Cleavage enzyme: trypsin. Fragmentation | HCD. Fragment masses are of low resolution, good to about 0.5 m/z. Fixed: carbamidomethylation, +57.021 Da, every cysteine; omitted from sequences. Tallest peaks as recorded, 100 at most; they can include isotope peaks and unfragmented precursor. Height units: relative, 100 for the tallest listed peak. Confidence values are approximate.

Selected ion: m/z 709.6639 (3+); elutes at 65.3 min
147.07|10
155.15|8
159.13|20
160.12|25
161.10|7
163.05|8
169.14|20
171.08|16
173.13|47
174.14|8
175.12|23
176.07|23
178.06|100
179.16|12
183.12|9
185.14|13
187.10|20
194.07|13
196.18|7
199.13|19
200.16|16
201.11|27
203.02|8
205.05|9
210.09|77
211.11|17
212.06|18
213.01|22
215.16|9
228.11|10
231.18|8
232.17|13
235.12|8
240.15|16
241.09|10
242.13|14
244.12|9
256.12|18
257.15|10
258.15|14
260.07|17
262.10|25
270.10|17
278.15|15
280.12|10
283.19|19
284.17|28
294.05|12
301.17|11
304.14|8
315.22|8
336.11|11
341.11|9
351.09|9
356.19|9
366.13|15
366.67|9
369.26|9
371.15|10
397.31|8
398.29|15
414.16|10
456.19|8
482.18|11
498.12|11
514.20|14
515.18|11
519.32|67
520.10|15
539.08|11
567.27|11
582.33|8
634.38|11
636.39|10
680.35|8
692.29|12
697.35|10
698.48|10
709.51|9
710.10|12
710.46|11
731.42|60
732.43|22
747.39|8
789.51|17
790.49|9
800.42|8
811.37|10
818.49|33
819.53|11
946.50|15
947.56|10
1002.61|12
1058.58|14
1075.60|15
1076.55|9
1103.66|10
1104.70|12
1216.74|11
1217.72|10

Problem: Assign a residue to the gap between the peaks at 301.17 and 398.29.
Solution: The observed gap, 97.12, agrees with the residue mass of proline (P), 97.05.

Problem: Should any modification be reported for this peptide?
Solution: None.

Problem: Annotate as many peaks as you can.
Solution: 175.12 y1 +R; 232.17 y2 +G; 519.32 y5 +GTE; 634.38 y6 +D; 731.42 y7 +P; 818.49 y8 +S; 946.50 y9 +Q; 1075.60 y10 +E; 187.10 b2 +EG; 301.17 b3 +N; 398.29 b4 +P; 697.35 b6 +WL; 811.37 b7 +N; 747.39 b13^2; 215.16 y2-17; 800.42 y8-18; 169.14 b2-18; 283.19 b3-18; 284.17 b3-17; 567.27 b5-17; 680.35 b6-17; 582.33 b10-18^2; 159.13 imm. W; 732.43 y7 isotope; 819.53 y8 isotope; 947.56 y9 isotope; 1076.55 y10 isotope

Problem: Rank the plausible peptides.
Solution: EGNPWLNLQEQSPDGTEGR, probability 0.99

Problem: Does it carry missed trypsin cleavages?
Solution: No missed cleavages.

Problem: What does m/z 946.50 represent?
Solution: The peak at m/z 946.50 is the ion y9, which here means the last 9 residues (QSPDGTEGR), charge 1+.

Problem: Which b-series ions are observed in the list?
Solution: b2, b3, b4, b6, b7 and b13.

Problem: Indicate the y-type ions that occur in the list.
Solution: y1, y2, y5, y6, y7, y8, y9 and y10.